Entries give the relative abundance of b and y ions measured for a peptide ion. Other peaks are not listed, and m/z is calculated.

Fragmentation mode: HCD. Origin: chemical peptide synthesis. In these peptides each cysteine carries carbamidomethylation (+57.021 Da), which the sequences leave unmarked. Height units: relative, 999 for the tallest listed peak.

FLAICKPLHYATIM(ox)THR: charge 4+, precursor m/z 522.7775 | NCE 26
175.119 56 y1+
261.160 250 b2+
332.197 73 b3+
413.226 74 y3+
504.750 76 y8++
548.610 203 y13+++
560.261 59 y4+
586.304 160 y14+++
609.983 999 y15+++
647.678 88 y16+++
678.348 141 y11++
742.396 66 y12++
774.393 49 y6+
822.411 170 y13++
845.430 65 y7+

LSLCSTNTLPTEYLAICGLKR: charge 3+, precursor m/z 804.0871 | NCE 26
175.119 62 y1+
201.123 203 b2+
303.214 22 y2+
314.207 49 b3+
317.179 14 y5++
373.721 15 y6++
409.239 31 y7++
416.298 7 y3+
465.781 27 y8++
473.319 64 y4+
474.238 102 b4+
547.313 40 y9++
561.270 12 b5+
611.834 11 y10++
633.350 182 y5+
662.358 19 y11++
710.884 746 y12++
746.434 158 y6+
767.427 310 y13++
776.361 30 b7+
817.471 233 y7+
817.950 300 y14++
874.972 320 y15++
877.408 36 b8+
925.496 416 y16++
930.555 110 y8+
969.012 999 y17++
990.492 40 b9+
1049.027 709 y18++
1087.545 7 b10+
1093.619 110 y9+
1105.569 143 y19++
1149.085 83 y20++
1222.661 38 y10+
1317.635 21 b12+
1323.709 42 y11+
1420.762 634 y12+
1533.846 32 y13+
1634.893 16 y14+

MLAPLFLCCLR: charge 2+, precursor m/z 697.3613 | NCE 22
175.119 14 y1+
245.132 200 b2+
316.169 207 b3+
413.222 16 b4+
448.234 12 y3+
491.254 5 y7++
526.306 28 b5+
539.780 999 y8++
575.299 483 y9++
608.264 61 y4+
631.841 18 y10++
673.374 35 b6+
721.348 80 y5+
786.458 23 b7+
868.417 111 y6+
946.489 4 b8+
981.501 29 y7+
1078.554 441 y8+
1106.520 3 b9+
1149.591 152 y9+
1219.604 8 b10+
1262.675 8 y10+

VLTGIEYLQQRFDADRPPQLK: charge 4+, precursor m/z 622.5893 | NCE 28
147.113 48 y1+
213.160 232 b2+
260.197 14 y2+
314.207 34 b3+
369.735 40 y6++
371.229 21 b4+
462.767 69 y8++
484.313 7 b5+
533.618 17 y13+++
571.313 19 y14+++
582.361 11 y5+
593.814 66 y10++
625.667 79 y15+++
668.681 220 y16+++
706.376 121 y17+++
725.383 305 y18+++
735.894 25 y12++
759.066 999 y19+++
782.412 12 b13++
796.760 79 y20+++
799.924 48 y13++
856.466 39 y14++
937.997 86 y15++
1002.518 104 y16++
1087.571 21 y18++

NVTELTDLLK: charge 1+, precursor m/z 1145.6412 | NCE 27
373.281 170 y3+
444.209 207 b4+
488.308 249 y4+
557.293 272 b5+
589.356 303 y5+
658.341 170 b6+
702.440 324 y6+
773.368 623 b7+
831.482 148 y7+
886.452 999 b8+
932.530 219 y8+
999.536 491 b9+

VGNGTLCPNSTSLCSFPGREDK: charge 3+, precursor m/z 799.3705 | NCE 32
147.113 169 y1+
157.097 92 b2+
271.140 82 b3+
351.182 81 y6++
604.305 93 y5+
701.358 879 y6+
742.346 107 y13++
847.894 999 y15++
927.909 468 y16++
935.458 385 y8+
984.451 160 y17++
1063.486 106 y19++
1095.489 404 y9+
1208.573 139 y10+
1295.605 205 y11+
1396.653 158 y12+
1597.728 108 y14+
1694.780 174 y15+

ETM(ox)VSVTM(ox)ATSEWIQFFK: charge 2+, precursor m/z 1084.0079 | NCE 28
378.133 48 b3+
441.250 52 y3+
477.201 21 b4+
569.308 64 y4+
682.392 17 y5+
868.472 23 y6+
1084.546 999 y8+
1185.594 38 y9+
1256.631 51 y10+
1403.666 22 y11+
1504.714 63 y12+
1603.782 15 y13+

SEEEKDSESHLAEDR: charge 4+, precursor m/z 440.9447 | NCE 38
175.119 537 y1+
217.082 204 b2+
290.146 433 y2+
302.158 6 y5++
346.124 6 b3+
370.688 179 y6++
414.204 106 y7++
419.188 157 y3+
429.537 8 y11+++
478.725 20 y8++
490.226 999 y4+
511.201 11 b9++
522.241 85 y9++
579.755 106 y10++
603.310 799 y5+
643.802 36 y11++
718.289 21 b6+
740.369 139 y6+
805.321 7 b7+
827.401 130 y7+
934.364 8 b8+
956.443 33 y8+
1043.475 50 y9+
1158.502 48 y10+